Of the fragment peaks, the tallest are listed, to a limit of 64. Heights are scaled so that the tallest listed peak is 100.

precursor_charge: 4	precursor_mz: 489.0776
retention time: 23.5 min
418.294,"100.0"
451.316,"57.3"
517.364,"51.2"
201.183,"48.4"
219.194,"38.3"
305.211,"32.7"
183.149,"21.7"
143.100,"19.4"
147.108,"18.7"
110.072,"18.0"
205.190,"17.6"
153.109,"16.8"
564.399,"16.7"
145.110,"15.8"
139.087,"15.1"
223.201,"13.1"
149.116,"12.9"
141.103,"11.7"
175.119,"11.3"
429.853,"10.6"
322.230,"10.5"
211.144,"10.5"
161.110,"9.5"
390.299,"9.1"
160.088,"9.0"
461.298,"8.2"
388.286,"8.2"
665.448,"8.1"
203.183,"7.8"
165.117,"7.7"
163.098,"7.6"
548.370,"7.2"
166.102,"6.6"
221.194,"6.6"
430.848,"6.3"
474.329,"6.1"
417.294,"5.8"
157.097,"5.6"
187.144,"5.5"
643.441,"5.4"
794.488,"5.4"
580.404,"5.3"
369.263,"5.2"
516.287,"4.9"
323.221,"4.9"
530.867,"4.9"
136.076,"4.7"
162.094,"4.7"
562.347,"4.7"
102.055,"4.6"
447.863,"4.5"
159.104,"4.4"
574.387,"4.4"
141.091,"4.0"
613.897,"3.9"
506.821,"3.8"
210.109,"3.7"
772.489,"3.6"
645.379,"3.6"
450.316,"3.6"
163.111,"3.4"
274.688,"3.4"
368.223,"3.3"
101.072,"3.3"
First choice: (+304.21)-LVPLK(+304.21)ETIK(+304.21)
Assignment confidence: very strong, 99%
Elemental formula: C70[13C]21H161N20[15N]3O22
Mass error: +0.6 ppm
Intensity explained: 37%
Bonds covered: 7 of 8
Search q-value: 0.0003
Residues the ladder does not order: P3-L4
Fragment assignments: 418.294 [b1], 451.316 [y1], 517.364 [b2], 305.211 [cleaved tag], 564.399 [y2], 390.299 [a1], 665.448 [y3], 643.441 [int(PLK(+304.21))], 794.488 [y4], 580.404 [b5²⁺], 102.055 [imm(E)], 613.897 [y5²⁺]

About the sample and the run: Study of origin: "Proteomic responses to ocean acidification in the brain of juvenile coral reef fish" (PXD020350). This one is from Acanthochromis polyacanthus. For digestion, trypsin was used. Data acquired on Q Exactive HF.